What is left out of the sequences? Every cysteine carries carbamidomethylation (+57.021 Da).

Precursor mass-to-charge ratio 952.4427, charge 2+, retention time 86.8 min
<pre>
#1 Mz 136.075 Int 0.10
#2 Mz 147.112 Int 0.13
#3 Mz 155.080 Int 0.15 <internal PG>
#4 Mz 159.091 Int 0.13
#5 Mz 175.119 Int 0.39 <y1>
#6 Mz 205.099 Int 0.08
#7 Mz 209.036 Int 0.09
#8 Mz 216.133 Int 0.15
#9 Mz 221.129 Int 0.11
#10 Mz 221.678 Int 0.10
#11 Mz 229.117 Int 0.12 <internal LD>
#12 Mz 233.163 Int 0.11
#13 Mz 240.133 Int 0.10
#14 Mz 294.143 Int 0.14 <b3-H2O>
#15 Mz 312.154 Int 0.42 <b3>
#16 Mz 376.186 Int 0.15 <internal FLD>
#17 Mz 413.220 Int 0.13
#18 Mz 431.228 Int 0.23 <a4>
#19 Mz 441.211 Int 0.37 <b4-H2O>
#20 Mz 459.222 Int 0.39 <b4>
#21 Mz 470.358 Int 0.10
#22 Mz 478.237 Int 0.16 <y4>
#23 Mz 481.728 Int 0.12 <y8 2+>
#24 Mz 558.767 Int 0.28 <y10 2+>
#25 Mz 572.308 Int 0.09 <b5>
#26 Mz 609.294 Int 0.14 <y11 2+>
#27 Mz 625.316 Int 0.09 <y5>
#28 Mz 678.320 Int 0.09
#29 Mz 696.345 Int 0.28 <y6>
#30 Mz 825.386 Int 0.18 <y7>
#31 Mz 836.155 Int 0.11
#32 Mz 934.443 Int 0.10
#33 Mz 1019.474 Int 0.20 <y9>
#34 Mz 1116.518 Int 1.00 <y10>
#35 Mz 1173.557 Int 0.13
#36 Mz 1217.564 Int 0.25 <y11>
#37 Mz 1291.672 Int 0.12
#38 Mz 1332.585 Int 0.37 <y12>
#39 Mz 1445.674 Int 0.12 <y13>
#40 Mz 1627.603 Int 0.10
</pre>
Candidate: (pyro)-QVTFLDTPGHEAFTAMR (0.90)
Mods: cyclisation to pyroglutamate on the N-terminus; Calculated monoisotopic mass: 1902.8934 Da; Mass error: -11.9 ppm; Bond coverage: 12 of 16; From protein: Translation initiation factor IF-2 (infB, A0A0K2GJQ7); Residues: 387-403; Order not shown by the fragments: Q1-T3, T14-M16

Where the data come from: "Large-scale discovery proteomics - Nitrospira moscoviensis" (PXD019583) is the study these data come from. The analysed material came from Nitrospira moscoviensis. The sample: run type: fraction series; strain: M-1; genome: NZ_CP011801.1; material: cells; medium: NOB mineral salts medium with nitrite; setting: membrane bioreactor, steady state; extract: soluble protein fraction, high pH reversed-phase fractionated; fraction: high pH fraction 6. Proteolysis was carried out with trypsin. Spectrometer: Q Exactive.